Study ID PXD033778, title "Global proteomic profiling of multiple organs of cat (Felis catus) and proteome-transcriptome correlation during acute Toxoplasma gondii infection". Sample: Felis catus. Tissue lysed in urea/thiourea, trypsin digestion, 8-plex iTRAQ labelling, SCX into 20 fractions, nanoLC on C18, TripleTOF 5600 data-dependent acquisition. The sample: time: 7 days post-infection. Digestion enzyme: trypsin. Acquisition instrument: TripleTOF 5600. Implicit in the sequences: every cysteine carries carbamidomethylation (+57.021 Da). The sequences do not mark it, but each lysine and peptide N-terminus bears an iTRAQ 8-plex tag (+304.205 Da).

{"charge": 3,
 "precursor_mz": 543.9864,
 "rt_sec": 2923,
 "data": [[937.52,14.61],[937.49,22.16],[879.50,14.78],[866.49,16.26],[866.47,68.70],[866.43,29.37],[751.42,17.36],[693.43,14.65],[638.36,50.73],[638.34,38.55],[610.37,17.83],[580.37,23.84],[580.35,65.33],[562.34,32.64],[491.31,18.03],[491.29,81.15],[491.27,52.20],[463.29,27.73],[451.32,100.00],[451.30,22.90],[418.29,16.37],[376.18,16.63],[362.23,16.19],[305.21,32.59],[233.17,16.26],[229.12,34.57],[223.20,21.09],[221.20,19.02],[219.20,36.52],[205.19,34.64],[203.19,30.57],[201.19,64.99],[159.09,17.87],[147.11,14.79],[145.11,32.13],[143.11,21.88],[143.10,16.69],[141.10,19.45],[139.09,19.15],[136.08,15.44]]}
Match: WFLDALEK
How sure: 99%
Modifications: only the fixed ones
Chemical formula: C64[13C]14H120N16[15N]2O19
Calculated mass: 1628.9388 Da
Precursor mass error: -0.8 ppm
Explained intensity: 38%
Source protein: Cell division cycle 16 (CDC16, A0ABI8A5W9)
Protein's organism: Felis catus
Observed mass: 1628.937 Da
Peak labels: 159.09 imm(W), 376.18 int(FLD), 451.32 y1, 463.29 a1, 491.29 b1, 562.34 y2-18, 580.37 y2, 610.37 a2, 638.36 b2, 866.47 b4, 879.50 y5, 937.52 b5